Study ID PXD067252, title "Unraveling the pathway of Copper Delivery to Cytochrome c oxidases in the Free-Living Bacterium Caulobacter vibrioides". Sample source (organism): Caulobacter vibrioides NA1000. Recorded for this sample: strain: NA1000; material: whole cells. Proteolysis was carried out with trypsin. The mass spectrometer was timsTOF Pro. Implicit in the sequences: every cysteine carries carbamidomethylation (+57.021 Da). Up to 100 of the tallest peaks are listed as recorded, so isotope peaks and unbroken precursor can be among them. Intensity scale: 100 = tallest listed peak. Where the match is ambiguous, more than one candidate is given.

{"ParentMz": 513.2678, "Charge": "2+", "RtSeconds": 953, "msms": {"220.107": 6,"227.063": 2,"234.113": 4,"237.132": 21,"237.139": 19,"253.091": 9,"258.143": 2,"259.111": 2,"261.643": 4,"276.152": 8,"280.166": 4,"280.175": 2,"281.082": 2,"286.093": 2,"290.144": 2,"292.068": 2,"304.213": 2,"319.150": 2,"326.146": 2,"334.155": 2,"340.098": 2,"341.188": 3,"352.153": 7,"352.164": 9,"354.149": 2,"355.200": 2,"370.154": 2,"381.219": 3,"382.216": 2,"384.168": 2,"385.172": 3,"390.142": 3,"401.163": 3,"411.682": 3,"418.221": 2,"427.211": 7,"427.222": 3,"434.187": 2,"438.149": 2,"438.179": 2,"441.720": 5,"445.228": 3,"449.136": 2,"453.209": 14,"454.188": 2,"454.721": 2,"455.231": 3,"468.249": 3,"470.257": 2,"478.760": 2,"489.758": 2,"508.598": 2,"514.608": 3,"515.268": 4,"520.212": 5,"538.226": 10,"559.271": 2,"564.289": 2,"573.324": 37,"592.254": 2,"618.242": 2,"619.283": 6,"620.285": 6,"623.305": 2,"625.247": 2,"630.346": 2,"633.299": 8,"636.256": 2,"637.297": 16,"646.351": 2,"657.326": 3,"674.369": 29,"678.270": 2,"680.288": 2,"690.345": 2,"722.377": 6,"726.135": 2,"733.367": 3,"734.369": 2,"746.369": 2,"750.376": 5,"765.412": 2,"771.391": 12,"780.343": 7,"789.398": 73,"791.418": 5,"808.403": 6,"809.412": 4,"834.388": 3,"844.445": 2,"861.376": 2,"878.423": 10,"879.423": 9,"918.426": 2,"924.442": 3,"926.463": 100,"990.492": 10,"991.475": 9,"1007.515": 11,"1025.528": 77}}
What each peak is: 276.152 = y2 | 573.324 = y5 | 674.369 = y6 | 789.398 = y7 | 926.463 = y8 | 237.132 = b2 | 352.164 = b3 | 453.209 = b4 | 637.297 = b6 | 319.150 = b6^2 | 750.376 = b7 | 258.143 = y2-H2O | 771.391 = y7-H2O | 454.721 = y8-H2O^2 | 334.155 = b3-H2O | 619.283 = b6-H2O | 722.377 = a7 | 1025.528 = precursor | 253.091 = internal HD | 401.163 = internal DTPS | 427.222 = internal PSLE
Peptide candidates:
1) VHDTPSLEK - 99%
Formula: C44H72N12O16; Mass error: +2.1 ppm; Share of listed intensity explained: 60%; Bonds covered: 6 of 8; Species: Caulobacter vibrioides; Precursor neutral mass: 1024.521 Da